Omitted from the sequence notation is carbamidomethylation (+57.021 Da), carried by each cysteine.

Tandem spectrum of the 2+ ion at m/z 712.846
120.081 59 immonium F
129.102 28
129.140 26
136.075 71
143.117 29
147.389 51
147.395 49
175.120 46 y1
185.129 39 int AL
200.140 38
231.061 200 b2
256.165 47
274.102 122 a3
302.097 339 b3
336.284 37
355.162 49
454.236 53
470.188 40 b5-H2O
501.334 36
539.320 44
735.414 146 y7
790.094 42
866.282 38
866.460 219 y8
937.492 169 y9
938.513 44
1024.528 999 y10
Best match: DDAVSAMSALFAAR
Confidence in the match: very high, 99%
Molecular formula: C60H97N17O21S | Calculated mass: 1423.6766 Da | Share of listed intensity explained: 78% | Bonds covered: 7 of 13 | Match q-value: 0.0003 | Order not fixed by the main ion series: S8-A13

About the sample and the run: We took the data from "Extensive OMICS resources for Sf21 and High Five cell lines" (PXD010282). The study covers Spodoptera frugiperda and Trichoplusia ni. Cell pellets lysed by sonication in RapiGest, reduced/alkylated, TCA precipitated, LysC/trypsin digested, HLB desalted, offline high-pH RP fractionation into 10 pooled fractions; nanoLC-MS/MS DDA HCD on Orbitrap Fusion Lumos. Digest: trypsin. Peaks come from MaxQuant's processed lists, in which most multiply charged fragments are given as 1+.